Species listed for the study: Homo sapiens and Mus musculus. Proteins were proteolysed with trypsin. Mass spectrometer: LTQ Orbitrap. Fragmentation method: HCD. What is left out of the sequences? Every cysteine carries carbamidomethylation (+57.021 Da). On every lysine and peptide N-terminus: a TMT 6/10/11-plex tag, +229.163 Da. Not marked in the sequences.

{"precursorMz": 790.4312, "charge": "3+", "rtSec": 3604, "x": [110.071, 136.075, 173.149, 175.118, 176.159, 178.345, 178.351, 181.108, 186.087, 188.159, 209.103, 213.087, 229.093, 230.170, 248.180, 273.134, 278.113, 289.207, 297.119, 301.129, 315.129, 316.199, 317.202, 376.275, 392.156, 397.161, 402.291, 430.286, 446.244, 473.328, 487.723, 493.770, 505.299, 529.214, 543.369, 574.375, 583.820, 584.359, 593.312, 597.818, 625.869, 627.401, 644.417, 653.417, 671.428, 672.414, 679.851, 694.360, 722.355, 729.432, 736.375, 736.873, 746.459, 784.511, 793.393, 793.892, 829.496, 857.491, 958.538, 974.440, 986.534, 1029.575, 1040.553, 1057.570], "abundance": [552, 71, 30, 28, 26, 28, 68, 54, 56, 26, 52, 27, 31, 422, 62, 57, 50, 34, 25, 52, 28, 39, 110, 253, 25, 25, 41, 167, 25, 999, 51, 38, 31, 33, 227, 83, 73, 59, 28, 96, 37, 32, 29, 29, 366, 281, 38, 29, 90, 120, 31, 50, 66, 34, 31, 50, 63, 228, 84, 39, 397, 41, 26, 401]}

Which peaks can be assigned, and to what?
[(376.28, "y1"), (473.33, "y2"), (574.38, "y3"), (671.43, "y4"), (784.51, "y5"), (317.20, "b1"), (430.29, "b2"), (543.37, "b3"), (672.41, "b4"), (729.43, "b5"), (857.49, "b6"), (986.53, "b7"), (1057.57, "b8"), (597.82, "b9++"), (736.38, "b11++"), (793.39, "b12++"), (653.42, "y4-H2O"), (1040.55, "b8-NH3"), (289.21, "a1"), (402.29, "a2"), (644.42, "a4"), (829.50, "a6"), (958.54, "a7"), (1029.58, "a8"), (181.11, "internal AH-CO"), (186.09, "internal GQ"), (209.10, "internal AH"), (229.09, "internal NN"), (273.13, "internal HY-CO"), (278.11, "internal YN"), (297.12, "internal EGQ-H2O"), (301.13, "internal HY"), (315.13, "internal EGQ"), (392.16, "internal YNN"), (529.21, "internal HYNN"), (110.07, "Imm-H"), (136.08, "Imm-Y"), (230.17, "cleaved tag"), (736.87, "b11++ iso1"), (793.89, "b12++ iso1")]

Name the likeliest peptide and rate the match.
  SLLEGQEAHYNNLPTPK, secure

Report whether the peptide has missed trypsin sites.
Zero.

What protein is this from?
Keratin, type I cytoskeletal 19 (Krt19, P19001, Mus musculus), residues 385 to 401.

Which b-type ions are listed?
b1, b2, b3, b4, b5, b6, b7, b8, b9, b11 and b12.

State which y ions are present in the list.
y1, y2, y3, y4 and y5.